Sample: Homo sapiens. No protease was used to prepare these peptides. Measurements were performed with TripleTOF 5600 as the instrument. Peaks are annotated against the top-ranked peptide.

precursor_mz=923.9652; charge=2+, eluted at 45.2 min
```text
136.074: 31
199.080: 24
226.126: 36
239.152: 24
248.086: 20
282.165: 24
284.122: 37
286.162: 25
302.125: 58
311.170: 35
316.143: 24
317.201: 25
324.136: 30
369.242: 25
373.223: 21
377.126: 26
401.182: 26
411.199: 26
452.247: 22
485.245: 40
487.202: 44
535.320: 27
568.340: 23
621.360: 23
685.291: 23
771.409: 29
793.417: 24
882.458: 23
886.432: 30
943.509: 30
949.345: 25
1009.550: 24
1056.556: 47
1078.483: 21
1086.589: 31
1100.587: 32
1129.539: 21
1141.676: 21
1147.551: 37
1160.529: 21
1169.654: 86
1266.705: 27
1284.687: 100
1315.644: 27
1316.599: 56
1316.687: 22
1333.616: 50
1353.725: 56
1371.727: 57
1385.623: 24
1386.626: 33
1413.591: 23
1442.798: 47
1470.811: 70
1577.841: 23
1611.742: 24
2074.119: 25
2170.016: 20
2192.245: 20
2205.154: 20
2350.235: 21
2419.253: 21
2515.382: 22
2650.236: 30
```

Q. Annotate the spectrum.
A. y2 = 248.086, y3 = 377.126, y10 = 1147.551, y11 = 1333.616, b8 = 943.509, b9 = 1056.556, b10 = 1169.654, b11 = 1284.687, b12 = 1371.727, b13 = 1470.811, y8-H2O = 886.432, y10-H2O = 1129.539, y11-H2O = 1315.644, y11-NH3 = 1316.599, b11-H2O = 1266.705, b12-H2O = 1353.725, a10 = 1141.676, a13 = 1442.798, internal LDS = 316.143

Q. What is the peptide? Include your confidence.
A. LATIDWSRILDSVEDN
How sure: almost certain, 99%

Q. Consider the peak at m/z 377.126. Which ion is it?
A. m/z 377.126 is identified as y3, representing the last 3 residues (EDN), charge 1+.

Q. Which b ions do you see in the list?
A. b8, b9, b10, b11, b12 and b13.

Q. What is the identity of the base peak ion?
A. The ion at m/z 1284.687 is b11, corresponding to the first 11 residues (LATIDWSRILD), charge 1+.